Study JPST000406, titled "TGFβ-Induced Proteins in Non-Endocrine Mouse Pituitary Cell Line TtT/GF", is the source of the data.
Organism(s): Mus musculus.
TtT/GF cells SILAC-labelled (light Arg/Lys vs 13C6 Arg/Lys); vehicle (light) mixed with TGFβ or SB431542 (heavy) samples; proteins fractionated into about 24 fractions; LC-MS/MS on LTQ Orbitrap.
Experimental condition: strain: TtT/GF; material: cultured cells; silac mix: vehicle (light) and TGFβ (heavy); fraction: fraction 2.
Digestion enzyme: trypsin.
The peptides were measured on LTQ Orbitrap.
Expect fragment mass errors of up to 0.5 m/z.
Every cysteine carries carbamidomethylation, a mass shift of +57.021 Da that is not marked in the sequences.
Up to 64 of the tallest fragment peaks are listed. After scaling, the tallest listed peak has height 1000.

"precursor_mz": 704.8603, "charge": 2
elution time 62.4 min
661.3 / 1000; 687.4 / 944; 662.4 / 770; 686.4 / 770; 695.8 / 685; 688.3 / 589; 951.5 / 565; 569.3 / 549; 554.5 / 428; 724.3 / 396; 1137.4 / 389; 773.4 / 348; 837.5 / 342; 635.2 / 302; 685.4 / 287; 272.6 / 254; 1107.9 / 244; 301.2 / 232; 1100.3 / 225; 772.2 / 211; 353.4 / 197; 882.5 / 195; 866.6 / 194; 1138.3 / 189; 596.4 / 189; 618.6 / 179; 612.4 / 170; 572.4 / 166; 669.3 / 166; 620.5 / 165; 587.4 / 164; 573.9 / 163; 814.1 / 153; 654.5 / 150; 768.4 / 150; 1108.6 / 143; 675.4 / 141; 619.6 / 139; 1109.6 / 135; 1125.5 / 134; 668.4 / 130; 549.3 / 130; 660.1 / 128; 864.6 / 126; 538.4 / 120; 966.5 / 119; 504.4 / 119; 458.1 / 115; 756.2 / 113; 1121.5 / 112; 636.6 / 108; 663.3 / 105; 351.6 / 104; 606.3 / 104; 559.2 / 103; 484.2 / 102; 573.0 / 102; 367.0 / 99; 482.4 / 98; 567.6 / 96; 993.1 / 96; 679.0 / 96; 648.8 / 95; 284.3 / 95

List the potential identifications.
  DGVWNLQNEVTK[+6.0201] [confident]

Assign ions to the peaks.
695.8 is p-H2O++ | 951.5 is y8 | 569.3 is y9++ | 724.3 is y6 | 1137.4 is y9 | 837.5 is y7 | 685.4 is b6 | 353.4 is y3 | 1138.3 is y9 isotope | 596.4 is y5 | 572.4 is b5 | 668.4 is b6-NH3 | 458.1 is b4 | 482.4 is y4

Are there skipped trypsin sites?
No missed sites.